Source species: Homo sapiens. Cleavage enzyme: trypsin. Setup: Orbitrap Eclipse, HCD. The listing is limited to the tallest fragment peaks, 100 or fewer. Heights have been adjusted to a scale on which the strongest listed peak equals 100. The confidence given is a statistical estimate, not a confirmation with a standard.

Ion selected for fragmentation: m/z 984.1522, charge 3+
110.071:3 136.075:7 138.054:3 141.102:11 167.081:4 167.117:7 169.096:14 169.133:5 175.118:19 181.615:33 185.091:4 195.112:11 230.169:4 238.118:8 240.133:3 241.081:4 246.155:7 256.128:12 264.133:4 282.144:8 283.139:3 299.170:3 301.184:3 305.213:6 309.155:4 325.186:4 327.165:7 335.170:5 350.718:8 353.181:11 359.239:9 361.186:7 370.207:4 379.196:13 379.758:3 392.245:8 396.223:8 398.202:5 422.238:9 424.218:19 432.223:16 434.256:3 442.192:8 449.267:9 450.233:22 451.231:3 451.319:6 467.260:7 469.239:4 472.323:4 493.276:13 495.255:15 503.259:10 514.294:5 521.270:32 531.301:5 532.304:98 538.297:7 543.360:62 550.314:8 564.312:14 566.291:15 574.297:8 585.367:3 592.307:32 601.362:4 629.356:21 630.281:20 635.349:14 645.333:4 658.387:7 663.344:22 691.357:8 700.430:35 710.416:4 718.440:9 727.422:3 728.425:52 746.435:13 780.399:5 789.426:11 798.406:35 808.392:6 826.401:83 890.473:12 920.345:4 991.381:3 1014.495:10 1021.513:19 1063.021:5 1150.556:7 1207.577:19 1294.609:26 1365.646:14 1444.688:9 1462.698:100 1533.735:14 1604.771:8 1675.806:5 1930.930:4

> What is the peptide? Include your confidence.
- (+304.21)-SGT(+79.97)PVPPPSAAAAPASGEMTMDALLAR (0.99)

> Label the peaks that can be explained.
- y1, 175.118
- y2, 246.155
- y3, 359.239
- y4, 472.323
- y5, 543.360
- y6, 658.387
- y7, 789.426
- y8, 890.473
- y9, 1021.513
- y10, 1150.556
- y11, 1207.577
- y12, 1294.609
- y13, 1365.646
- y14, 1462.698
- y15, 1533.735
- y16, 1604.771
- y17, 1675.806
- y20, 1930.930
- y21++, 1014.495
- y22++, 1063.021
- b1, 392.245
- b2, 449.267
- b3, 630.281
- b5, 826.401
- y14-H2O, 1444.688
- b3-H3PO4, 532.304
- b4-H3PO4, 629.356
- b5-H3PO4, 728.425
- b5-H2O, 808.392
- a5, 798.406
- internal AP-CO, 141.102
- internal PS-H2O, 167.081
- internal PP-CO, 167.117
- internal AP, 169.096
- internal PS, 185.091
- internal PP, 195.112
- internal PSA-H2O, 238.118
- internal AAP, 240.133
- internal PSA, 256.128
- internal PPS-H2O, 264.133
- internal PPS, 282.144
- internal PSAA, 327.165
- internal PPSA, 353.181
- internal PPPS, 379.196
- internal PSAAA, 398.202
- internal PPSAA, 424.218
- internal PASGE, 442.192
- internal PPPSA, 450.233
- internal PSAAAA, 469.239
- internal PPSAAA, 495.255
- internal PPPSAA, 521.270
- intact tag, 305.213

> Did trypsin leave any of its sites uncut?
No site was missed.

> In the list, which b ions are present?
b1, b2, b3 and b5.

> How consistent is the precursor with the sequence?
Compared with the calculated m/z (984.1507), the error amounts to +1.6 ppm.

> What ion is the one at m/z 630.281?
The signal at m/z 630.281 is annotated b3: the first 3 residues (SGT), charge 1+.